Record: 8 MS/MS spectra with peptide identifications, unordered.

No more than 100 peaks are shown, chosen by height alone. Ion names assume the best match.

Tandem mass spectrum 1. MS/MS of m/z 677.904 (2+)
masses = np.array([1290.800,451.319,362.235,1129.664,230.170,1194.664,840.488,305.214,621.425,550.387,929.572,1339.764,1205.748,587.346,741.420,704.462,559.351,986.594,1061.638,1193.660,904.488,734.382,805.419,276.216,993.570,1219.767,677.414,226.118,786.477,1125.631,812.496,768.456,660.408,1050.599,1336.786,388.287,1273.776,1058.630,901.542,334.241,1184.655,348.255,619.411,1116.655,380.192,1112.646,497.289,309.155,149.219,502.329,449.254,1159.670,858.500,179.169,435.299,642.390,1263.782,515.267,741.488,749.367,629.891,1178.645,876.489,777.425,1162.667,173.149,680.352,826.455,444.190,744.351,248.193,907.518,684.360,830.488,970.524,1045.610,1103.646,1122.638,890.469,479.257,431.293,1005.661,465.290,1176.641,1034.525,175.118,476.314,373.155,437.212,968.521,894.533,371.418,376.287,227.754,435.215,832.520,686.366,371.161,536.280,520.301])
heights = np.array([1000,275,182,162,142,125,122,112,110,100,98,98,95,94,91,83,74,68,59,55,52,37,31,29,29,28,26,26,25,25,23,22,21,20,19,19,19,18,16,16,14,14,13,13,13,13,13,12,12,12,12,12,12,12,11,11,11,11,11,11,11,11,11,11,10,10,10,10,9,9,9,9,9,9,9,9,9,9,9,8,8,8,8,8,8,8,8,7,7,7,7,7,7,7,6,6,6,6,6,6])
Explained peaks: 451.319 y1+ | 550.387 y2+ | 621.425 y3+ | 768.456 y4+ | 993.570 y6+ | 497.289 y6++ | 362.235 b1+ | 587.346 b3+ | 734.382 b4+ | 805.419 b5+ | 904.488 b6+ | 704.462 y4-CH4SO+ | 832.520 y5-CH4SO+ | 929.572 y6-CH4SO+ | 465.290 y6-CH4SO++ | 741.420 b5-CH4SO+ | 840.488 b6-CH4SO+ | 334.241 a1+ | 431.293 a2+ | 559.351 a3+ | 777.425 a5+ | 876.489 a6+ | 373.155 int PQM(+15.99) | 444.190 int PQM(+15.99)A | 305.214 tag ion
Call: (+304.21)-GPQM(+15.99)AVK(+304.21)
Confidence: 99%
Close rivals: none

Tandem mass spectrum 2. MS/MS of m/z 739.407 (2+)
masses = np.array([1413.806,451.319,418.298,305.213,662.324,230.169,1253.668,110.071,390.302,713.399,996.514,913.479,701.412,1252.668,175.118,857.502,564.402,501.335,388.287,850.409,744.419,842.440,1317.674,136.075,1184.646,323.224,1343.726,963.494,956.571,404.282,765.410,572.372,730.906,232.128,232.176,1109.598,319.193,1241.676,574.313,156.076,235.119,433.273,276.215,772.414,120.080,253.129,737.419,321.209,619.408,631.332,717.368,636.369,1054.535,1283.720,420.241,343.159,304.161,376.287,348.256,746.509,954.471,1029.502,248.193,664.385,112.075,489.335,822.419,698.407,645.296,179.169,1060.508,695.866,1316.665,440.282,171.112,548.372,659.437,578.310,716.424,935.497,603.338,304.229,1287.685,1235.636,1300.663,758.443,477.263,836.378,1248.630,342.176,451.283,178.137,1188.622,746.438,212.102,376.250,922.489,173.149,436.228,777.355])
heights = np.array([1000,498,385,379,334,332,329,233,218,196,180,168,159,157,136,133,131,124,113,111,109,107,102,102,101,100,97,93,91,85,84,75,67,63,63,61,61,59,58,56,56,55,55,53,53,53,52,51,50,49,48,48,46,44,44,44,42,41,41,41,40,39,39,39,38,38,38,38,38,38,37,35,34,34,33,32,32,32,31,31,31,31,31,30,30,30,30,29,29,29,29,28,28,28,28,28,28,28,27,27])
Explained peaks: 451.319 y1+ | 564.402 y2+ | 713.399 y3+ | 842.440 y4+ | 913.479 y5+ | 1060.508 y6+ | 418.298 b1+ | 636.369 b3+ | 765.410 b4+ | 996.514 y6-CH4SO+ | 501.335 b2-CH4SO+ | 572.372 b3-CH4SO+ | 701.412 b4-CH4SO+ | 850.409 b5-CH4SO+ | 963.494 b6-CH4SO+ | 390.302 a1+ | 737.419 a4+ | 305.213 tag ion
Call: [+304.2071]-LM[+15.9949]AEC[+45.9877]LK[+304.2071]
Confidence: 90%
Close rivals: none

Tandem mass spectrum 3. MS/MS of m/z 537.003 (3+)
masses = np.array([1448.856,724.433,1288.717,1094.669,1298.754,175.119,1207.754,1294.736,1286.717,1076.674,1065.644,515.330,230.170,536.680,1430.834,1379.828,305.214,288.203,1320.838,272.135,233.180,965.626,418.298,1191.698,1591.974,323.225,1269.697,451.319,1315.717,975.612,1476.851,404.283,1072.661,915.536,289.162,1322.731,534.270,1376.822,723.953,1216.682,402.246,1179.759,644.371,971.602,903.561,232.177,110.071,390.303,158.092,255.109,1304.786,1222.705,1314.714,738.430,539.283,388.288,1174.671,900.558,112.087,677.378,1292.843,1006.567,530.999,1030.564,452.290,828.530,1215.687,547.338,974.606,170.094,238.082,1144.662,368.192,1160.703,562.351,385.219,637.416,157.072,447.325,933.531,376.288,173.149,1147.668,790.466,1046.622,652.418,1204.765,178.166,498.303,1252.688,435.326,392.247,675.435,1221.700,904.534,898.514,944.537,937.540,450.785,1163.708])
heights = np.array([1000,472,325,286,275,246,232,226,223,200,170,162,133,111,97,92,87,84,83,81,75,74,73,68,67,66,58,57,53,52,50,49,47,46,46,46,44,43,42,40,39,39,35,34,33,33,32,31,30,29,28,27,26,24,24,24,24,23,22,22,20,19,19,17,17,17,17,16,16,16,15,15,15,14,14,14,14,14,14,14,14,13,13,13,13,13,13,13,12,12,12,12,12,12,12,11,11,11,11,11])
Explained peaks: 175.119 y1+ | 289.162 y2+ | 402.246 y3+ | 515.330 y4+ | 644.371 y5+ | 1076.674 y6+ | 1191.698 y7+ | 418.298 b1+ | 965.626 b3+ | 1094.669 b4+ | 1207.754 b5+ | 1320.838 b6+ | 158.092 y1-NH3+ | 272.135 y2-NH3+ | 385.219 y3-NH3+ | 498.303 y4-NH3+ | 1174.671 y7-NH3+ | 390.303 a1+ | 1179.759 a5+ | 1292.843 a6+ | 530.999 prec-H2O+++ | 675.435 int K(+304.21)EL | 677.378 int DK(+304.21)E | 790.466 int DK(+304.21)EL | 112.087 R-NH3 immonium | 305.214 tag ion
Call: (+304.21)-IDK(+304.21)ELINR
Confidence: 99%
Close rivals: none

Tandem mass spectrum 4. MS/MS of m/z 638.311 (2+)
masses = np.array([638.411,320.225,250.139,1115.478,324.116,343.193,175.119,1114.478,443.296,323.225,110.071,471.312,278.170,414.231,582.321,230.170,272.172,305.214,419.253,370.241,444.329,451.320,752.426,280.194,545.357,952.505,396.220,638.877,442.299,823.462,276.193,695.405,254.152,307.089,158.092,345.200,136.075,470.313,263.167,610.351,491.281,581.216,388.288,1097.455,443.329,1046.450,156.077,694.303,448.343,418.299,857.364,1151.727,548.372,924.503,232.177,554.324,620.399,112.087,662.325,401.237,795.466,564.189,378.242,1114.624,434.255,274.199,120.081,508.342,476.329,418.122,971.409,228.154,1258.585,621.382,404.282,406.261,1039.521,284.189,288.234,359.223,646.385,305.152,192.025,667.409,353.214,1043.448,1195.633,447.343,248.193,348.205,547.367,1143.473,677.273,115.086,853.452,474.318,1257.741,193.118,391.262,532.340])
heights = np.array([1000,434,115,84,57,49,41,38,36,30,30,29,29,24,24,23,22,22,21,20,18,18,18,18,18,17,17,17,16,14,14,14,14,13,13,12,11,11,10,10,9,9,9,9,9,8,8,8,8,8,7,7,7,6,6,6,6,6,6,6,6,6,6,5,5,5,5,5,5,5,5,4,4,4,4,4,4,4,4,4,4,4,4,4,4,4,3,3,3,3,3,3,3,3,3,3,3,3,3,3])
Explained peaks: 175.119 y1+ | 324.116 y2+ | 581.216 y5+ | 694.303 y6+ | 857.364 y7+ | 419.253 b1+ | 582.321 b2+ | 695.405 b3+ | 752.426 b4+ | 823.462 b5+ | 952.505 b6+ | 158.092 y1-NH3+ | 307.089 y2-NH3+ | 564.189 y5-NH3+ | 677.273 y6-NH3+ | 391.262 a1+ | 554.324 a2+ | 667.409 a3+ | 795.466 a5+ | 112.087 R-NH3 immonium | 136.075 Y immonium | 305.214 tag ion
Call: [+304.2071]-NYLGAEC[+45.9877]R
Confidence: 90%
Close rivals: none

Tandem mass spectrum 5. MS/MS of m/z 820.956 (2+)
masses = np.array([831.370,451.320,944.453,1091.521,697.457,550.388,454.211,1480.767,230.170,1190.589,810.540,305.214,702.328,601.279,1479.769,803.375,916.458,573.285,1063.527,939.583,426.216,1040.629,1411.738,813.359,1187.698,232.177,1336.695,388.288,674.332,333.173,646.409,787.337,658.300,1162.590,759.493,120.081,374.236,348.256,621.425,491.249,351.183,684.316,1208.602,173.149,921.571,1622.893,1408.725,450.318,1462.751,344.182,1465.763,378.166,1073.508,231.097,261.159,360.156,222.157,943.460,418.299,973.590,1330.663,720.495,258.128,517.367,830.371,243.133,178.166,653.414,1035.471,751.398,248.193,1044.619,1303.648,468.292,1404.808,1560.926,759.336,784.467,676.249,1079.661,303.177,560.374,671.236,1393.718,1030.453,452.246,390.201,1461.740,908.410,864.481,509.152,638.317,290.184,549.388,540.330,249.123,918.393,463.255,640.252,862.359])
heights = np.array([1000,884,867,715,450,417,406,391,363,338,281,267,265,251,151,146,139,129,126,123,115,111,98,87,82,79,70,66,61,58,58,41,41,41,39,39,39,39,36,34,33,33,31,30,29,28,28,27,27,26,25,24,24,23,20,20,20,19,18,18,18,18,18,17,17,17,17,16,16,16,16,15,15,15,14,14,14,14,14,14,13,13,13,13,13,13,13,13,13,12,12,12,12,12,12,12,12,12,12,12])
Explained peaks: 451.320 y1+ | 550.388 y2+ | 697.457 y3+ | 810.540 y4+ | 939.583 y5+ | 1040.629 y6+ | 1187.698 y7+ | 454.211 b1+ | 601.279 b2+ | 702.328 b3+ | 831.370 b4+ | 944.453 b5+ | 1091.521 b6+ | 1190.589 b7+ | 921.571 y5-H2O+ | 684.316 b3-H2O+ | 813.359 b4-H2O+ | 1073.508 b6-H2O+ | 426.216 a1+ | 573.285 a2+ | 674.332 a3+ | 803.375 a4+ | 916.458 a5+ | 1063.527 a6+ | 1162.590 a7+ | 231.097 int TE | 243.133 int EL | 249.123 int FT | 261.159 int LF | 344.182 int TEL | 360.156 int FTE-H2O | 378.166 int FTE | 390.201 int ELF | 491.249 int FTEL | 120.081 F immonium | 305.214 tag ion
Call: [+304.2071]-C[+45.9877]FTELFVK[+304.2071]
Confidence: 90%
Close rivals: none

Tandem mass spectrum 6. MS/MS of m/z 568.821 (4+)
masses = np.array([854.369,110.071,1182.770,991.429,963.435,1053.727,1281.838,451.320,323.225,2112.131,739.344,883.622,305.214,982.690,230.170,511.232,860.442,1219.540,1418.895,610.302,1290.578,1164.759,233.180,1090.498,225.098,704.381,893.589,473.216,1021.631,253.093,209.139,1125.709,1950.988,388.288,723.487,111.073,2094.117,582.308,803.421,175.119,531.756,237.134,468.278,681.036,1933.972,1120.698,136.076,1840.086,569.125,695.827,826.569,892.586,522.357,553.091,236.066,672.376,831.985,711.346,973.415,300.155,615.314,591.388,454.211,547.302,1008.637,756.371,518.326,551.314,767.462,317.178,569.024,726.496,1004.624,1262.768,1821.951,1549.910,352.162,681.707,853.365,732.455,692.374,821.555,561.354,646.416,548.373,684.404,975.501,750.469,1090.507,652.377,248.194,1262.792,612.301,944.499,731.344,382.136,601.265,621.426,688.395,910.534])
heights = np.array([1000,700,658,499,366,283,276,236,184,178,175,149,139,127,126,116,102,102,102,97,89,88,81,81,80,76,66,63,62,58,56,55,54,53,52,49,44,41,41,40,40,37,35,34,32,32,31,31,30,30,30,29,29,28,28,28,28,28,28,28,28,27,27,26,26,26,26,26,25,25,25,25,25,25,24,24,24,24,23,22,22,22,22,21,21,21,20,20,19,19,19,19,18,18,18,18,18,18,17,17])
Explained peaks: 451.320 y1+ | 883.622 y2+ | 982.690 y3+ | 1053.727 y4+ | 1182.770 y5+ | 1281.838 y6+ | 1418.895 y7+ | 767.462 y8++ | 831.985 y9++ | 454.211 b1+ | 511.232 b2+ | 610.302 b3+ | 739.344 b4+ | 854.369 b5+ | 991.429 b6+ | 1090.498 b7+ | 1219.540 b8+ | 1290.578 b9+ | 1821.951 b11+ | 1164.759 y5-H2O+ | 973.415 b6-H2O+ | 601.265 b8-H2O++ | 582.308 a3+ | 711.346 a4+ | 963.435 a6+ | 209.139 int HV-CO | 225.098 int DH-CO | 237.134 int HV | 253.093 int DH | 300.155 int VEA | 352.162 int DHV | 382.136 int EDH | 732.455 int EAVK[+304.2071] | 110.071 H immonium | 305.214 tag ion | 111.073 H immonium M+1
Call: [+304.2071]-C[+45.9877]GVEDHVEAVK[+304.2071]K[+304.2071]
Confidence: 90%
Close rivals: none

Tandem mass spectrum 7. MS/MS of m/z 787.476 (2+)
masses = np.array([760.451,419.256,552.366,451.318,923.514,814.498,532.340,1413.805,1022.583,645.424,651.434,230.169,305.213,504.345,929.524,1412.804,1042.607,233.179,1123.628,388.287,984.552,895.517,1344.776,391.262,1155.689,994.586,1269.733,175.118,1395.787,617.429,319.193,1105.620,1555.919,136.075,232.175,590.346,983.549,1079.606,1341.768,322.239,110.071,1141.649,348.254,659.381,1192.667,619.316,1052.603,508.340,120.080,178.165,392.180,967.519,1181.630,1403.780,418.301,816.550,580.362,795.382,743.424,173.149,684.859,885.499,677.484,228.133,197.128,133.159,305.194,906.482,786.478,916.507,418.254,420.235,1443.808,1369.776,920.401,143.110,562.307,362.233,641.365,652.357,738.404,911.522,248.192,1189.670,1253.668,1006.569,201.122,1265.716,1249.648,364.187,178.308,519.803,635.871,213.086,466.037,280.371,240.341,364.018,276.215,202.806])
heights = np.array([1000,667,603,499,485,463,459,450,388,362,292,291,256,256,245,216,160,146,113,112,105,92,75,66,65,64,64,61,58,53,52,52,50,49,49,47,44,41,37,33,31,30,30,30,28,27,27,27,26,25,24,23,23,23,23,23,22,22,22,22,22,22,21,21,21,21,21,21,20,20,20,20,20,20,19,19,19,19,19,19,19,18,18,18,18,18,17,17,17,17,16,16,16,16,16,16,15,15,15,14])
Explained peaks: 451.318 y1+ | 552.366 y2+ | 651.434 y3+ | 814.498 y4+ | 929.524 y5+ | 1042.607 y6+ | 1155.689 y7+ | 419.256 b1+ | 532.340 b2+ | 645.424 b3+ | 760.451 b4+ | 923.514 b5+ | 1022.583 b6+ | 1123.628 b7+ | 743.424 b4-NH3+ | 906.482 b5-NH3+ | 1105.620 b7-H2O+ | 391.262 a1+ | 504.345 a2+ | 617.429 a3+ | 895.517 a5+ | 994.586 a6+ | 201.122 int VT | 364.187 int YVT | 392.180 int LDY | 136.075 Y immonium | 305.213 tag ion
Call: (+304.21)-NILDYVTK(+304.21)
Confidence: 99%
Close rivals: none

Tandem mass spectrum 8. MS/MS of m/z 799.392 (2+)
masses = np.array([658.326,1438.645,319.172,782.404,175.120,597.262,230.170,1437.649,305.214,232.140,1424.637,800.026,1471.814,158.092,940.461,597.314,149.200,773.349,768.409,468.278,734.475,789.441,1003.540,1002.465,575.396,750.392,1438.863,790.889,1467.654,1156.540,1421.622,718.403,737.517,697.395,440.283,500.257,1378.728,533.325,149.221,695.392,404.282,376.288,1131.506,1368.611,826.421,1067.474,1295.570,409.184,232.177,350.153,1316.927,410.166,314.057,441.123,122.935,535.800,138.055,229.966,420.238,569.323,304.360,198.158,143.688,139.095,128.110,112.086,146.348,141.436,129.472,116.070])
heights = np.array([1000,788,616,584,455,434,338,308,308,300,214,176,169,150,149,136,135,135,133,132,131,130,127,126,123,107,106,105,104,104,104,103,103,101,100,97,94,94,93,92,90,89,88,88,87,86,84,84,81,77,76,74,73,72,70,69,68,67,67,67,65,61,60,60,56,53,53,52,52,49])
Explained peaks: 175.120 y1+ | 232.140 y2+ | 500.257 y5+ | 658.326 y7+ | 773.349 y8+ | 468.278 b1+ | 597.314 b2+ | 940.461 b5+ | 158.092 y1-NH3+ | 440.283 a1+ | 569.323 a2+ | 790.889 prec-NH3++ | 112.086 R-NH3 immonium | 305.214 tag ion
Call: (+304.21)-YEVEDGTGPNGR
Confidence: 99%
Close rivals: none

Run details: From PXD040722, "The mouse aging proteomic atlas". Organism(s): Mus musculus. The digestion used trypsin. Source instrument: Orbitrap Fusion Lumos.